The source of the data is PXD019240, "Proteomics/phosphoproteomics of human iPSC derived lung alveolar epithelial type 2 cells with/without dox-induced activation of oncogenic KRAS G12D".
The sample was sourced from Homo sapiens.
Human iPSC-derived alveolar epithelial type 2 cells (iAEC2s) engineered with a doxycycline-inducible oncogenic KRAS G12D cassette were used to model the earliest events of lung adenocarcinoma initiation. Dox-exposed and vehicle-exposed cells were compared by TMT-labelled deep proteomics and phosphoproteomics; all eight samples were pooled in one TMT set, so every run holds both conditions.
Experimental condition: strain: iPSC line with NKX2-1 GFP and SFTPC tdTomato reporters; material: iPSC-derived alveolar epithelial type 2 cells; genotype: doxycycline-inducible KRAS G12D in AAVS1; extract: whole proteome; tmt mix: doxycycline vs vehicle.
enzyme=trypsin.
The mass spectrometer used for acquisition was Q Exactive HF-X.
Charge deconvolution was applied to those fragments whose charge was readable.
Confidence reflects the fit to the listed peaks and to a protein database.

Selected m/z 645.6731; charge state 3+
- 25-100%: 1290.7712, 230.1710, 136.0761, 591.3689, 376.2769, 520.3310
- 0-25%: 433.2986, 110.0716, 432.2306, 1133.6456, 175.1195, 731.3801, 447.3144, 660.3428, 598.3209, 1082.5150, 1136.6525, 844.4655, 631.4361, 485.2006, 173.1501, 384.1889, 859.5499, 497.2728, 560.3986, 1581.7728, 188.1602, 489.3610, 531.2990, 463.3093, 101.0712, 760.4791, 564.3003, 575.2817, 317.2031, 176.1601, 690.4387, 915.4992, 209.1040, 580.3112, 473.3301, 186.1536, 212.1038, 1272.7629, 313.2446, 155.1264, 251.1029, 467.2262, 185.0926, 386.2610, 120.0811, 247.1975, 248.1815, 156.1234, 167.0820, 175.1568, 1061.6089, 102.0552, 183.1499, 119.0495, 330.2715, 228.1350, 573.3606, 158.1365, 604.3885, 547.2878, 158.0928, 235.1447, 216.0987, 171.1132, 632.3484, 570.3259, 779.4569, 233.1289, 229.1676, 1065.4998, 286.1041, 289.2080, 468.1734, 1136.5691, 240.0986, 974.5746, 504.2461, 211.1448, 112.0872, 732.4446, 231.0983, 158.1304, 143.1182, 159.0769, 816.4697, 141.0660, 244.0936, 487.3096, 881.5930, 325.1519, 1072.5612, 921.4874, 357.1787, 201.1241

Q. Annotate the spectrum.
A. 230.1710 tag ion; 136.0761 immonium Y; 591.3689 y4; 376.2769 y1; 520.3310 y3; 433.2986 y2; 660.3428 y11-H2O^2; 598.3209 b6; 1082.5150 b11; 485.2006 internal-PNGTD; 384.1889 internal-PSAQ; 497.2728 b5; 101.0712 immonium Q; 690.4387 y5; 580.3112 b6-H2O; 183.1499 a2; 573.3606 y4-H2O; 216.0987 internal-ASG; 570.3259 a6; 211.1448 b2

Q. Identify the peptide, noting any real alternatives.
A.
1. LPSAQTPNGTDYVASGK(tmt) - confident, 99%